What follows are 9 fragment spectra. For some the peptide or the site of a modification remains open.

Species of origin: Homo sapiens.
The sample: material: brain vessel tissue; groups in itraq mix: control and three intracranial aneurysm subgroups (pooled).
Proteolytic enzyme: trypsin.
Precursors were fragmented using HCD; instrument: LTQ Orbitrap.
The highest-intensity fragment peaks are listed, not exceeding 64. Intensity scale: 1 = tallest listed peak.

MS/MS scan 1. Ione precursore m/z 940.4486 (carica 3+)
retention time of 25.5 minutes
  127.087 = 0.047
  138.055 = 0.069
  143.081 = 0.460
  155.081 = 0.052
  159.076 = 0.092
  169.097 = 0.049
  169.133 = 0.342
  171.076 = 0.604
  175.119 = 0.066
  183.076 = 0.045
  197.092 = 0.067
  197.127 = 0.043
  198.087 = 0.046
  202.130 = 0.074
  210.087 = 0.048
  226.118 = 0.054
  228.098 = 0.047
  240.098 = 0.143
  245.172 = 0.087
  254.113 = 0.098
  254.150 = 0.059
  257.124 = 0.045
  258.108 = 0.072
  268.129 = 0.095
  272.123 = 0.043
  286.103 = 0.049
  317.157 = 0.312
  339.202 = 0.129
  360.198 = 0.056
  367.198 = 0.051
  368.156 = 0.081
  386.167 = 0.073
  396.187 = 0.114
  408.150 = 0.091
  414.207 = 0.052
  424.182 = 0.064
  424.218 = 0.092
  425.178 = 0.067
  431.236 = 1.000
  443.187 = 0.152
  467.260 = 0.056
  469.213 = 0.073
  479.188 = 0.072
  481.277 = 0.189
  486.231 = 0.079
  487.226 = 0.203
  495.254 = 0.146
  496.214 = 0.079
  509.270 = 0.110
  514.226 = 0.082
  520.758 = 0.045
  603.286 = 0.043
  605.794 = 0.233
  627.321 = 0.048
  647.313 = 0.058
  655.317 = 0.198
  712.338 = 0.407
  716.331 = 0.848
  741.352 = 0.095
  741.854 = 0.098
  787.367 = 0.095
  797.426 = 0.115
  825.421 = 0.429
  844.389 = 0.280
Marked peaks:
127.087 → internal GP-CO
143.081 → internal P(ox)G-CO
155.081 → internal GP
159.076 → internal GT
169.097 → internal PA
169.133 → internal PV-CO
171.076 → internal P(ox)G
175.119 → y1
197.127 → internal PV
202.130 → b1
226.118 → internal GPA
240.098 → internal P(ox)GS-H2O
254.113 → internal P(ox)GT-H2O
254.150 → internal GPV
257.124 → internal QGA
258.108 → internal P(ox)GS
268.129 → internal P(ox)GP
272.123 → internal P(ox)GT
286.103 → internal DP(ox)G
317.157 → b2
339.202 → internal PAGL
360.198 → y3
367.198 → internal P(ox)GPV
386.167 → internal P(ox)GSQ
396.187 → internal P(ox)GPAG
414.207 → y4-NH3
424.218 → internal P(ox)GPVG
431.236 → y4
443.187 → internal P(ox)GSQG
469.213 → b4-H2O
487.226 → b4
495.254 → internal P(ox)GPVGA
509.270 → internal P(ox)GPAGL
514.226 → internal P(ox)GSQGA
520.758 → y11++
603.286 → y6
605.794 → y13++
627.321 → a6
647.313 → y14-H2O++
655.317 → b6
712.338 → b7
716.331 → y7
741.352 → y16++
741.854 → y16++ isotope
787.367 → y8
797.426 → a8
825.421 → b8
844.389 → y9
Best candidate: (itraq4)-GDP(ox)GPAGLP(ox)GSQGAP(ox)GTP(ox)GPVGAP(ox)GDAGQR 70%

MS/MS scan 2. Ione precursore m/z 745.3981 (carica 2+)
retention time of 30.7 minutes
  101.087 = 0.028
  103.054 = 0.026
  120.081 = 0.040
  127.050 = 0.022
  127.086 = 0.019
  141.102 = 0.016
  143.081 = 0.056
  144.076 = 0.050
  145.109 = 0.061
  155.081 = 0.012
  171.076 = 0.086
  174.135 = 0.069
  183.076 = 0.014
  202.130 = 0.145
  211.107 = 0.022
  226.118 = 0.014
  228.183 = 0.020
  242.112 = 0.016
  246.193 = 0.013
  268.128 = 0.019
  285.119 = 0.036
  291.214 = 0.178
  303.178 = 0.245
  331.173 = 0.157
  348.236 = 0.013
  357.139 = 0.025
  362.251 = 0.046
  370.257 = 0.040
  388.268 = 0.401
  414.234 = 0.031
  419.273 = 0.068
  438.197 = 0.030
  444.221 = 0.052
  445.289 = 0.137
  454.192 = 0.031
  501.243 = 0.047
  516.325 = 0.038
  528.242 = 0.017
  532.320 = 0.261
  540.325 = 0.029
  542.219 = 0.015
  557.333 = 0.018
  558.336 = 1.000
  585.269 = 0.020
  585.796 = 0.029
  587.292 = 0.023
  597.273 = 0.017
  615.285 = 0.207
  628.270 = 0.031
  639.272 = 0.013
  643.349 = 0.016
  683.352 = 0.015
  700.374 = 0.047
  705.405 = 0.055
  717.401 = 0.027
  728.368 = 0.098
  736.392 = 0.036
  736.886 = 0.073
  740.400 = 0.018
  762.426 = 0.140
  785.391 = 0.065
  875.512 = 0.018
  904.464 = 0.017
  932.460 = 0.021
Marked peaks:
120.081 → imm(F)
127.086 → internal GP-CO
143.081 → internal P(ox)G-CO
145.109 → whole tag
155.081 → internal GP
171.076 → internal P(ox)G
174.135 → a1
202.130 → b1
268.128 → internal P(ox)GP
285.119 → internal P(ox)GN
291.214 → y1
303.178 → a2
331.173 → b2
370.257 → y2-H2O
388.268 → y2
444.221 → b3
445.289 → y3
501.243 → b4
540.325 → y4-H2O
558.336 → y4
587.292 → a5
597.273 → b5-H2O
615.285 → b5
700.374 → a6
705.405 → y5
728.368 → b6
736.392 → precursor-H2O++
736.886 → precursor-NH3++
762.426 → y6
785.391 → b7
875.512 → y7
904.464 → a8
932.460 → b8
Best candidate: (itraq4)-GEP(ox)GNIGFP(ox)GPK(itraq4) 75%

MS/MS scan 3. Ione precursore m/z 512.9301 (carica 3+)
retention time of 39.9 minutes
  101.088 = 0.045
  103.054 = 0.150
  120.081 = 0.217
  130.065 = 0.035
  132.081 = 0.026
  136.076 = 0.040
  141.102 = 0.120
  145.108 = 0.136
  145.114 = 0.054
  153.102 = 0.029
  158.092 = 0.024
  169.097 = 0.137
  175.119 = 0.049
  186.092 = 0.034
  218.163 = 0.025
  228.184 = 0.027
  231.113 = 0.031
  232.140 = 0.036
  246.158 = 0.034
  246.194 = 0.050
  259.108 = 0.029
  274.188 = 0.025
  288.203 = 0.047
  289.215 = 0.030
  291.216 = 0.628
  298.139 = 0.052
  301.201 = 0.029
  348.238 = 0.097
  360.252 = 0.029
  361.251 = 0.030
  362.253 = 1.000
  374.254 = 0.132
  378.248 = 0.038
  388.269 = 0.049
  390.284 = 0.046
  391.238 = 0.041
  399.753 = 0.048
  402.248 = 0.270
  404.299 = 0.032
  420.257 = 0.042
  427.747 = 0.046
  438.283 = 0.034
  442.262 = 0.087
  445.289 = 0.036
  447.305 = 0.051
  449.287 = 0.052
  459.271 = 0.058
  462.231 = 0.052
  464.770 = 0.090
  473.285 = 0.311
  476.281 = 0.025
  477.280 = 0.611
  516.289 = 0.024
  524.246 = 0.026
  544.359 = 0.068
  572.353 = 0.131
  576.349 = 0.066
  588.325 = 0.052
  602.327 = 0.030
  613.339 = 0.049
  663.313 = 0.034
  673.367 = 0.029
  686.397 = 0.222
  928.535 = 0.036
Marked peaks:
145.108 → whole tag
158.092 → y1-NH3
175.119 → y1
232.140 → y2
445.289 → a3
462.231 → y4
473.285 → b3
602.327 → b4
673.367 → b5
Best candidate: (itraq4)-QSLEASLAETEGR isolated at M+2 40%

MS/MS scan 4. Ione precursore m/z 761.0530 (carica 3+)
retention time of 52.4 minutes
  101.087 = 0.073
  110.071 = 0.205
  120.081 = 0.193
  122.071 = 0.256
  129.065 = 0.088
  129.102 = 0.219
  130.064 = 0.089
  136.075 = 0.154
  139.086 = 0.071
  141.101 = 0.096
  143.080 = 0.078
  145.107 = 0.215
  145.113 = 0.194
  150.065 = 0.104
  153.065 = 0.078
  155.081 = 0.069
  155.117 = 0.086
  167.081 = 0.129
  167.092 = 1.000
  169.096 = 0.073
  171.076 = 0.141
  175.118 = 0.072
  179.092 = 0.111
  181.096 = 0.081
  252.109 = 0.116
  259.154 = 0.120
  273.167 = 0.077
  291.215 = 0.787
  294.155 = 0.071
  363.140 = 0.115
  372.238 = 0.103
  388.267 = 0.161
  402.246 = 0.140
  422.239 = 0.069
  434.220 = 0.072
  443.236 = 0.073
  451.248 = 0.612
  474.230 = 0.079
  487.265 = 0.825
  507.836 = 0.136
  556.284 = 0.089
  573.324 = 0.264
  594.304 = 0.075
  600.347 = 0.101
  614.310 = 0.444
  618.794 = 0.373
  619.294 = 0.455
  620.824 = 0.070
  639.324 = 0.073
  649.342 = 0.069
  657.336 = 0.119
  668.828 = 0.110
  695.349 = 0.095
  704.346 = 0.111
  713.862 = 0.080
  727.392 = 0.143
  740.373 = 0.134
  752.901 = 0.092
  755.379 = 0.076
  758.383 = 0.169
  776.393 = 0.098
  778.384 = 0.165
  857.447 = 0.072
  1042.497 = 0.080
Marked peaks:
110.071 → imm(H)
136.075 → imm(Y)
252.109 → internal H(cam)G
259.154 → b1
291.215 → y1
294.155 → internal VH(cam)
372.238 → b2
434.220 → y2-NH3
451.248 → y2
487.265 → b3
556.284 → b4-H2O
614.310 → y3
618.794 → y8++
619.294 → y8++ isotope
657.336 → b5-H2O
727.392 → y4
755.379 → precursor-NH3+++
758.383 → b6-H2O
776.393 → b6
857.447 → b7-H2O
1042.497 → y7
Best candidate: (itraq4)-NLDSTTVAVH(cam)GEEIYC(cam)K(itraq4) 55%; else (itraq4)-NLDSTTVAVHGE(cam)EIYC(cam)K(itraq4) 10%; else (itraq4)-NLDSTTVAVHGEE(cam)IYC(cam)K(itraq4) 10%
These differ only in where the modification sits.

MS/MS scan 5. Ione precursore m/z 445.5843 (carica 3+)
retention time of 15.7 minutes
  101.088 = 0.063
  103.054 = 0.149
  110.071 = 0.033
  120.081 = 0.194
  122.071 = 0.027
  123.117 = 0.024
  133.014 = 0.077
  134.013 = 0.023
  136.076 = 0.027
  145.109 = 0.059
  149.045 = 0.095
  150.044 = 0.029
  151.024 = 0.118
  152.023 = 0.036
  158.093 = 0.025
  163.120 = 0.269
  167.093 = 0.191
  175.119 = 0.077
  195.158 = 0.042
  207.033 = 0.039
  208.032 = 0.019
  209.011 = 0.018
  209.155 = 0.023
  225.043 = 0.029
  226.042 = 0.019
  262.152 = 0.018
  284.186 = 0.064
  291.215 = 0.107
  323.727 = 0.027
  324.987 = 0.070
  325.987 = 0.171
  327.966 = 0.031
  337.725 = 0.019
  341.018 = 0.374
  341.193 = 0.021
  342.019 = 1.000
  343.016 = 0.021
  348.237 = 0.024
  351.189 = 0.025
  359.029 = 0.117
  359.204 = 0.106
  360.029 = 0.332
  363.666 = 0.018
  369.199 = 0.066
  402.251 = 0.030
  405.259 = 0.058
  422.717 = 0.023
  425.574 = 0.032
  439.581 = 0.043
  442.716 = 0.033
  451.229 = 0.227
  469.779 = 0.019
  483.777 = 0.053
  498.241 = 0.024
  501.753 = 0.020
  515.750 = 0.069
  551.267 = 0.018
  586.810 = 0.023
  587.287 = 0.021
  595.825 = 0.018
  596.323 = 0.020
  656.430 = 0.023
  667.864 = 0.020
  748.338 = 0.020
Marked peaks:
110.071 → imm(H)
136.076 → imm(Y)
145.109 → whole tag
158.093 → y1-NH3
175.119 → y1
209.155 → b1++
337.725 → b4++
351.189 → y2-H2O
369.199 → y2
439.581 → precursor-H2O+++
483.777 → b6++
498.241 → y3
656.430 → b4-H2O
748.338 → y5
Best candidate: (itraq4)-K(itraq4)LGSYEH(cam)R 40%

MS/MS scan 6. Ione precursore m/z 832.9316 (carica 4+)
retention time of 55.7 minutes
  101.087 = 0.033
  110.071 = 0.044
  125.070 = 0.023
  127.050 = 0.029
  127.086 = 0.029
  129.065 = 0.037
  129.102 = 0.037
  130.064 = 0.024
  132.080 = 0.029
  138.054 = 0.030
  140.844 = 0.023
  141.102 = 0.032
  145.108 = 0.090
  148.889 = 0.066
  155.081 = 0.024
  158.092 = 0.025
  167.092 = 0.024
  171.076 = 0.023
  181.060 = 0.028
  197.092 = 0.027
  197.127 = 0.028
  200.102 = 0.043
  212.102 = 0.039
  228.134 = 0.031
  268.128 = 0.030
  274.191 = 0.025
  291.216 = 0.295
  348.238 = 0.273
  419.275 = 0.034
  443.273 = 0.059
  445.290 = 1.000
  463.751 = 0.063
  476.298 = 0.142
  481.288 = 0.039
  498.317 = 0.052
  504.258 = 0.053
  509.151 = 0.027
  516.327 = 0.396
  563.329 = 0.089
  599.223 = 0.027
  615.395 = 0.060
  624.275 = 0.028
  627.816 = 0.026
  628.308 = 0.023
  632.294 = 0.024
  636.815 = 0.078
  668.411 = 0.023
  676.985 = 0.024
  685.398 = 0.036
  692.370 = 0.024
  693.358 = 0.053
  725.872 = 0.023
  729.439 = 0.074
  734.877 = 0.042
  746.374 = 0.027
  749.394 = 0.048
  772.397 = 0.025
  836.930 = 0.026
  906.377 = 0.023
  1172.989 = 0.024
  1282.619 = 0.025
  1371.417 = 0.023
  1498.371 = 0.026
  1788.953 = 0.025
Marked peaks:
110.071 → imm(H)
127.086 → internal PG-CO
145.108 → whole tag
155.081 → internal PG
228.134 → internal IN
274.191 → y1-NH3
291.216 → y1
348.238 → y2
445.290 → y3
463.751 → b5++
498.317 → y4-H2O
516.327 → y4
615.395 → y5
627.816 → b8-H2O++
628.308 → b8-NH3++
636.815 → b8++
668.411 → b3
693.358 → b9++
729.439 → y6
734.877 → b10-H2O++
772.397 → b11++
Best candidate: (itraq4)-NHK(itraq4)EEMSQLTGQNSGDVNVEINVAPGK(itraq4) isolated at M+1 85%
Theoretical neutral mass: 3326.6890 Da | Matched intensity: 64% | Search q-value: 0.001 | Order not shown by the fragments: N1-K3, M6-Q8, T10-G11, Q12-I21

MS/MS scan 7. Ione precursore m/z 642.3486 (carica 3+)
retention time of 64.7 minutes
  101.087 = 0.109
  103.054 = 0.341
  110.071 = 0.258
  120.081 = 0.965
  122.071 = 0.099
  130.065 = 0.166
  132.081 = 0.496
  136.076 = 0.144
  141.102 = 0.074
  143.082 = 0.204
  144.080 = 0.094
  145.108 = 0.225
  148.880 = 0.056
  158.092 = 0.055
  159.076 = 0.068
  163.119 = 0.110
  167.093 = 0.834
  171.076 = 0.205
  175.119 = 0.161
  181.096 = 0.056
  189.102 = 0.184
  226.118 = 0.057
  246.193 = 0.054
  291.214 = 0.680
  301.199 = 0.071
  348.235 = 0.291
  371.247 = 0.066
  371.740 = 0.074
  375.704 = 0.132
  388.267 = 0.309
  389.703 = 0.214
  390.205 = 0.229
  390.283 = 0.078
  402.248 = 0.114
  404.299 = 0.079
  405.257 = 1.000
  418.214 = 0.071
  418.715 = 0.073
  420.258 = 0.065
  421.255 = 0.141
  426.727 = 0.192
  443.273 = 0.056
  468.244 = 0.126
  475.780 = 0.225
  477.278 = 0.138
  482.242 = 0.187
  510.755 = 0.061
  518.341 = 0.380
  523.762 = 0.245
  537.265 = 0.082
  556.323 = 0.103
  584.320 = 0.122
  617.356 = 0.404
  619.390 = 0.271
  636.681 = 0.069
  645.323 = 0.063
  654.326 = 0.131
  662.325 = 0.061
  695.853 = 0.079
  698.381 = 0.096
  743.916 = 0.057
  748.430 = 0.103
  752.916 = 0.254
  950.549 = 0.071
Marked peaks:
110.071 → imm(H)
136.076 → imm(Y)
145.108 → whole tag
291.214 → y1
348.235 → y2
389.703 → b4++
405.257 → y3
418.214 → b5++
418.715 → b5++ isotope
421.255 → b2
482.242 → b6++
518.341 → y4
523.762 → b7-H2O++
556.323 → a3
584.320 → b3
619.390 → y5
748.430 → y6
Best candidate: (itraq4)-YLYH(cam)GQTLETLGGK(itraq4) 90%
Theoretical neutral mass: 1924.0298 Da | Matched intensity: 37% | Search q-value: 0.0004 | Order not shown by the fragments: Y1-L2, T7-L8

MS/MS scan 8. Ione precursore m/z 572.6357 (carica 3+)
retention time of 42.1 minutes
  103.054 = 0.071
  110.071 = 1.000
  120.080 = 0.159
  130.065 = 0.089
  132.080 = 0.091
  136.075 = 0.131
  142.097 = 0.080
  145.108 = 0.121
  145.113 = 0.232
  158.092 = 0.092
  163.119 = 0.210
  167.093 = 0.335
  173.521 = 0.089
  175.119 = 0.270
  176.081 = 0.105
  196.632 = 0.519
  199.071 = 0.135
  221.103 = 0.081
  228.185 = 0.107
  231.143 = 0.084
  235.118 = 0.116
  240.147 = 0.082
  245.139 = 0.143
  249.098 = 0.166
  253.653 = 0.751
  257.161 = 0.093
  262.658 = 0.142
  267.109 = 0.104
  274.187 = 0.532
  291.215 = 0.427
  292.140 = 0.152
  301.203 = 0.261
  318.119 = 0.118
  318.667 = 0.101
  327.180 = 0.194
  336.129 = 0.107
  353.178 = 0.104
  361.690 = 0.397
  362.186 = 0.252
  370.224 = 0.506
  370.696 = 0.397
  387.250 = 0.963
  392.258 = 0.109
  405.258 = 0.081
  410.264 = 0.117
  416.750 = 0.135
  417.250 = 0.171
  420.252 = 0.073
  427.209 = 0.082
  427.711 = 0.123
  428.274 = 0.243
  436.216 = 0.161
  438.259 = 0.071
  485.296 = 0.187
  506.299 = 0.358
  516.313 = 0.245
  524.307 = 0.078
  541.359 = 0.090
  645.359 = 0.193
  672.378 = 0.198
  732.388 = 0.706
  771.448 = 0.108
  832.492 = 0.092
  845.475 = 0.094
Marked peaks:
110.071 → imm(H)
158.092 → y1-NH3
175.119 → y1
249.098 → internal HE-H2O
253.653 → b3-H2O++
257.161 → y2-NH3
262.658 → b3++
267.109 → internal HE
274.187 → y2
318.667 → b4-NH3++
327.180 → b4++
361.690 → b5-H2O++
362.186 → b5-NH3++
370.224 → b2-NH3
370.696 → b5++
387.250 → b2
410.264 → internal K(itraq4)H
427.209 → b6-H2O++
436.216 → b6++
506.299 → b3-H2O
516.313 → y4
524.307 → b3
645.359 → y5
732.388 → y6
845.475 → y7
Best candidate: NK(itraq4)HESMISELEVR 99%
Theoretical neutral mass: 1714.8794 Da | Matched intensity: 58% | Order not shown by the fragments: N1-K2, L10-E11

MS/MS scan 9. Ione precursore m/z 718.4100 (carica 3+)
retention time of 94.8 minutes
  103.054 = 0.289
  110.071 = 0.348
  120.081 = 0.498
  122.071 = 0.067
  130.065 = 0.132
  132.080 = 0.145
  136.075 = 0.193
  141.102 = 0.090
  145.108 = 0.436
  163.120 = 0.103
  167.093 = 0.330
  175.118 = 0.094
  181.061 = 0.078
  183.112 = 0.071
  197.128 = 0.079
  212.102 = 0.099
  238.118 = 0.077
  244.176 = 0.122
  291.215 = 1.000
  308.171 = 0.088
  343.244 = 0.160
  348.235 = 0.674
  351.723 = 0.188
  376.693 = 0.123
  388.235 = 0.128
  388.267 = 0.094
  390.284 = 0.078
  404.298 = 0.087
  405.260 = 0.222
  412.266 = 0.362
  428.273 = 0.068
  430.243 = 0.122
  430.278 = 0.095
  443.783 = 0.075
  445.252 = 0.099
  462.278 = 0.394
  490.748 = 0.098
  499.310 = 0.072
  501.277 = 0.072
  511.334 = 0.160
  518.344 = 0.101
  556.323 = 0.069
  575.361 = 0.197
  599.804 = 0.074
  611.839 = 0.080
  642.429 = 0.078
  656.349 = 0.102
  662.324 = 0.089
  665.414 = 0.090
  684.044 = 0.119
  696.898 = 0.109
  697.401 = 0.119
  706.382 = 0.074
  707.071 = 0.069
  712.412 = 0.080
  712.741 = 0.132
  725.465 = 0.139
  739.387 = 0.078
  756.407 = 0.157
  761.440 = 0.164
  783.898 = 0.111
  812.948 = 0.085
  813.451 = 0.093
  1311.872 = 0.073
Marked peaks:
110.071 → imm(H)
145.108 → whole tag
244.176 → b1
291.215 → y1
308.171 → internal LH(cam)
343.244 → b2
348.235 → y2
412.266 → b3-H2O
430.278 → b3
445.252 → y3-NH3
462.278 → y3
511.334 → b4-H2O
575.361 → y4
599.804 → y8++
642.429 → b5
656.349 → y9++
696.898 → b11++
697.401 → b11++ isotope
712.412 → precursor-H2O+++
712.741 → precursor-NH3+++
725.465 → b6-H2O
756.407 → y11++
761.440 → y5
812.948 → y12++
813.451 → y12++ isotope
Best candidate: (itraq4)-VVSVLTVLH(cam)QDWLNGK(itraq4) 65%; else (itraq4)-VVSVLTVLHQD(cam)WLNGK(itraq4) 5%
These differ only in where the modification sits.